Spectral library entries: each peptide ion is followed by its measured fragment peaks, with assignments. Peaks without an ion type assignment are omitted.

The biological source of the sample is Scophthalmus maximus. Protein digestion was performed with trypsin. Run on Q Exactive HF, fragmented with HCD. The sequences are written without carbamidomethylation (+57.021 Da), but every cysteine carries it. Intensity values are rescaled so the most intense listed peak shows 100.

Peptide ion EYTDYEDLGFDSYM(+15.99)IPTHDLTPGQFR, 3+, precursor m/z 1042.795
1049.492 | 100 <y18^2>
1268.640 | 98 <y11>
604.322 | 46 <y5>
265.118 | 44 <a2>
1163.547 | 39 <y20^2>
491.179 | 35 <b4-H2O>
1228.076 | 35 <y21^2>
136.076 | 34 <immonium Y>
1106.037 | 32 <y19^2>
293.113 | 28 <b2>
889.931 | 26 <y15^2>
1020.963 | 23 <y17^2>
947.440 | 23 <y16^2>
634.822 | 23 <y11^2>
654.240 | 22 <b5-H2O>
509.188 | 19 <b4>
1017.492 | 19 <y18-CH4SO^2>
1309.600 | 19 <y22^2>
376.150 | 17 <b3-H2O>
818.451 | 17 <y7>
408.139 | 16 <internal-DYE>
1196.070 | 15 <y21-CH4SO^2>
705.369 | 14 <y6>
1219.572 | 13 <y21-NH3^2>
217.083 | 12 <internal-TD>
380.145 | 12 <internal-YTD>
1417.647 | 11 <y24^2>
1367.117 | 11 <y23^2>
933.474 | 11 <y8>
644.259 | 11 <a5>
175.119 | 11 <y1>
275.103 | 10 <b2-H2O>
846.416 | 10 <y14^2>
1252.603 | 9 <y11-NH3+i>
764.891 | 9 <y13^2>
120.081 | 9 <immonium F>
672.248 | 9 <b5>
1131.554 | 8 <y20-CH4SO^2>
915.444 | 8 <y16-CH4SO^2>
1251.608 | 8 <y11-NH3>
1070.548 | 7 <y9>
916.309 | 7 <b7>
898.318 | 6 <b7-H2O>
110.071 | 6 <immonium H>
1040.483 | 6 <y18-H2O^2>
801.297 | 6 <b6>
691.360 | 5 <y12^2>
523.170 | 5 <internal-DYED>
783.287 | 5 <b6-H2O>
394.164 | 5 <b3>
279.098 | 5 <internal-DY>
199.072 | 5 <internal-TD-H2O>
Conf.: secure

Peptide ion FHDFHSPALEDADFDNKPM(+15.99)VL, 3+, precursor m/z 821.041
648.785 | 100 <b11^2>
470.209 | 97 <b8^2>
684.299 | 56 <b5>
285.134 | 54 <b2>
1094.519 | 54 <y9>
475.259 | 54 <y4>
741.821 | 52 <b13^2>
591.273 | 51 <b10^2>
771.318 | 50 <b6>
253.093 | 49 <internal-HD>
120.081 | 45 <immonium F>
832.423 | 45 <y7>
979.493 | 42 <y8>
939.409 | 40 <b8>
526.753 | 34 <b9^2>
753.315 | 33 <b6-H2O>
1052.481 | 31 <b9>
717.397 | 29 <y6>
110.071 | 28 <immonium H>
1165.552 | 25 <y10>
245.096 | 23 <internal-PM(+15.99)>
1280.585 | 22 <y11>
400.162 | 20 <b3>
732.823 | 20 <b13-H2O^2>
656.290 | 19 <a5>
1181.543 | 17 <b10>
344.165 | 16 <internal-PM(+15.99)V>
1409.629 | 13 <y12>
257.139 | 13 <a2>
1296.576 | 12 <b11>
639.780 | 11 <b11-H2O^2>
225.099 | 11 <internal-HS>
386.163 | 11 <b6^2>
603.355 | 11 <y5>
1482.633 | 11 <b13>
1115.982 | 9 <b19^2>
169.098 | 9 <internal-PA>
434.690 | 9 <b7^2>
132.102 | 9 <y1>
517.745 | 8 <b9-H2O^2>
Conf.: probable